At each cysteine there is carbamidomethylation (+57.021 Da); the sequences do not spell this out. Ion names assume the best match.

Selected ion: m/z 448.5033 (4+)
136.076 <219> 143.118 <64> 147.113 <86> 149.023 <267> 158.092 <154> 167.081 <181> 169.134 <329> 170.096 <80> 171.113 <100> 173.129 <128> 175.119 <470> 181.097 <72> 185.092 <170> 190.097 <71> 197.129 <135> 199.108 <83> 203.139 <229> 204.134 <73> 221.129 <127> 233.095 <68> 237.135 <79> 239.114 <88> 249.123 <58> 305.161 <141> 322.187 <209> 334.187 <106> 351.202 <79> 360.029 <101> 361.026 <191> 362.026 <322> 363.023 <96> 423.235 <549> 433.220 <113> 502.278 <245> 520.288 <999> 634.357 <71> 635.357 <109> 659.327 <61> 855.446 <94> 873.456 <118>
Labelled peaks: y1 +R 175.119; y2 +F 322.187; y3 +T 423.235; y4 +P 520.288; b2 +PV 197.129; b3 +H 334.187; b6 +TIS 635.357; b8 +HT 873.456; y1-NH3 158.092; y2-NH3 305.161; y4-H2O 502.278; b8-H2O 855.446; a2 169.134; int. PT-CO 171.113; int. PT-H2O 181.097; int. PT 199.108; int. TF-CO 221.129; int. VH 237.135; int. HT 239.114; int. TF 249.123
Call: PVHTISHTVVSLPTFR - very high
Mods: none
Chemical formula: C82H131N23O22
Backbone bonds with an ion: 8 of 15
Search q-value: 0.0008
From protein: Fibulin-1 (FBLN1, A0A3Q2GXX5)
Organism: Equus caballus
Order taken from the database: P1-V2, T4-S6, H7-T8, V9-L12

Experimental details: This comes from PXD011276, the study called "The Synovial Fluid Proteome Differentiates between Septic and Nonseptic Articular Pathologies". In terms of species, the sample is from Equus caballus. Conditions of this sample: material: synovial fluid; health: healthy; collection: post mortem, abattoir; extract: ProteoMiner low-abundance protein enrichment, on-bead tryptic digest. The proteins underwent trypsin digestion. MS instrument: Q Exactive.